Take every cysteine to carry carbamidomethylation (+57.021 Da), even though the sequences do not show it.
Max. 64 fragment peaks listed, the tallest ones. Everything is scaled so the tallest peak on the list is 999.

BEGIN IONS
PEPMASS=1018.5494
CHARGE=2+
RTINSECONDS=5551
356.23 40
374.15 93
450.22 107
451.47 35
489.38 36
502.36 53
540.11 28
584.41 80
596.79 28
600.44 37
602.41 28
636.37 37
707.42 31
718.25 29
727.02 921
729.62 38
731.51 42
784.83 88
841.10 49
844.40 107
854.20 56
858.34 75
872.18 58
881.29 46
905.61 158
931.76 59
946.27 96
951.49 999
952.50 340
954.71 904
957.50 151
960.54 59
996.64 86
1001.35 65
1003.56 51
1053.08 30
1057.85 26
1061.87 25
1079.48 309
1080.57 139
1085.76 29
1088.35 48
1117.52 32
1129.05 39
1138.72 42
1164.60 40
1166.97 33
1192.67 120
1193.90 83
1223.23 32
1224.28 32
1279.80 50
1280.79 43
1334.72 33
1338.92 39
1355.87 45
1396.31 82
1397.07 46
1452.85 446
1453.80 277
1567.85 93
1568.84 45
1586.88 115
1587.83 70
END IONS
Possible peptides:
1) LLEIDPYLKPFAADFQR (0.99)
Mods: none | Formula: C97H146N22O26 | Mass error: +3.1 ppm | Intensity explained: 60% | Cleavages seen: 11 of 16 | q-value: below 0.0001 | Precursor neutral mass: 2035.084 Da | Stretches of unproven order: P10-F11, A13-D14, F15-R17
Annotation: {"356.23": "b(3)", "450.22": "y(3)", "584.41": "b(5)", "596.79": "y(10)(2+)", "636.37": "y(5)", "707.42": "y(6)", "727.02": "y(12)(2+)", "784.83": "y(13)(2+) or b(14)-H2O(2+)", "841.10": "y(14)(2+)", "844.40": "b(7)", "905.61": "y(15)(2+)", "951.49": "y(8)", "952.50": "y(8) iso1", "957.50": "b(8)", "1079.48": "y(9)", "1080.57": "y(9) iso1", "1085.76": "b(9)", "1164.60": "b(10)-H2O", "1192.67": "y(10)", "1355.87": "y(11)", "1452.85": "y(12)", "1567.85": "y(13)", "1586.88": "b(14)", "1587.83": "b(14) iso1"}

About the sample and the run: Proteins were subjected to digestion with trypsin. Fragment masses are of low resolution, good to about 0.5 m/z.